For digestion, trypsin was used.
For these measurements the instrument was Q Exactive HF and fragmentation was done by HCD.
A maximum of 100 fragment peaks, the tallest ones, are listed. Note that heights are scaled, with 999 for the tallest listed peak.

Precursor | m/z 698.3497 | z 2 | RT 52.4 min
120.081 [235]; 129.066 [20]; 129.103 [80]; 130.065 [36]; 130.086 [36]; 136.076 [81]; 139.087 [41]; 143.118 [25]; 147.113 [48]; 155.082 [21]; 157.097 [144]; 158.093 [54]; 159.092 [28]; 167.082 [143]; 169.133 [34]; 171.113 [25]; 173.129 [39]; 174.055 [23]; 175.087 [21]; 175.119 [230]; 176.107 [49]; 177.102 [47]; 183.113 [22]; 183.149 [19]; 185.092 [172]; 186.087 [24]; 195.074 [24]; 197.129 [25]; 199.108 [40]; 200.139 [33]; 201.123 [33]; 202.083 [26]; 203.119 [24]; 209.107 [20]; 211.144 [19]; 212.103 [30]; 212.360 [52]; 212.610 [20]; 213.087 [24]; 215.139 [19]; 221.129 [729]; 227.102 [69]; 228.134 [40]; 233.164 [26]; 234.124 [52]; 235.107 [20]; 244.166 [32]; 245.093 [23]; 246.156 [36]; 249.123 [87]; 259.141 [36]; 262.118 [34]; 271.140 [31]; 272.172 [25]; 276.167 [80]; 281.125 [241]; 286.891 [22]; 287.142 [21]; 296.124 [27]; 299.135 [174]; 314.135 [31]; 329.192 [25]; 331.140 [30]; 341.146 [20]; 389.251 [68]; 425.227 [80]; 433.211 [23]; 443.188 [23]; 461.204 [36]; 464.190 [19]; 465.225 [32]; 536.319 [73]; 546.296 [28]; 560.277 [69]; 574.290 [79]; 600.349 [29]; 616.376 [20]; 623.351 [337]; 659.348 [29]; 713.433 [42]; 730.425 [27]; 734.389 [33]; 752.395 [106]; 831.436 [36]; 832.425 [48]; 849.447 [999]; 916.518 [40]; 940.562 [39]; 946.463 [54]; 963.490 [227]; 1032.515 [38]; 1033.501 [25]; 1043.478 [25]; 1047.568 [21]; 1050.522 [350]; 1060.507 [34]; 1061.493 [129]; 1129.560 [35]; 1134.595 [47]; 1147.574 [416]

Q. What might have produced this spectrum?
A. {"TFPSNPESFITR": "99%"}

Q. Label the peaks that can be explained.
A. 175.12 -> y1; 276.17 -> y2; 389.25 -> y3; 536.32 -> y4; 623.35 -> y5; 752.40 -> y6; 849.45 -> y7; 425.23 -> y7^2; 963.49 -> y8; 1050.52 -> y9; 1147.57 -> y10; 574.29 -> y10^2; 249.12 -> b2; 433.21 -> b4; 158.09 -> y1-NH3; 259.14 -> y2-NH3; 734.39 -> y6-H2O; 831.44 -> y7-H2O; 832.43 -> y7-NH3; 946.46 -> y8-NH3; 1032.52 -> y9-H2O; 1033.50 -> y9-NH3; 1129.56 -> y10-H2O; 221.13 -> a2; 157.10 -> internal PS-CO; 167.08 -> internal PS-H2O; 185.09 -> internal PS; 197.13 -> internal IT-H2O; 199.11 -> internal PE-CO; 202.08 -> internal SN; 212.10 -> internal NP; 215.14 -> internal IT; 227.10 -> internal PE; 235.11 -> internal SF; 281.13 -> internal PSN-H2O; 296.12 -> internal PES-H2O; 299.14 -> internal PSN; 314.14 -> internal PES; 341.15 -> internal NPE; 461.20 -> internal PESF; 120.08 -> Imm-F

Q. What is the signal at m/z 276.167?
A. You are looking at y2 at m/z 276.167, which corresponds to the last 2 residues (TR), charge 1+.

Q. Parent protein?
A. Nuclear receptor coactivator 3 (NCOA3, Q9Y6Q9), residues 259 to 270.

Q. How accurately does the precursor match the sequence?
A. From the calculated m/z, 698.3488, an error of +1.3 ppm follows.

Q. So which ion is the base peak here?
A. m/z 849.447 = y7; the last 7 residues (PESFITR), charge 1+.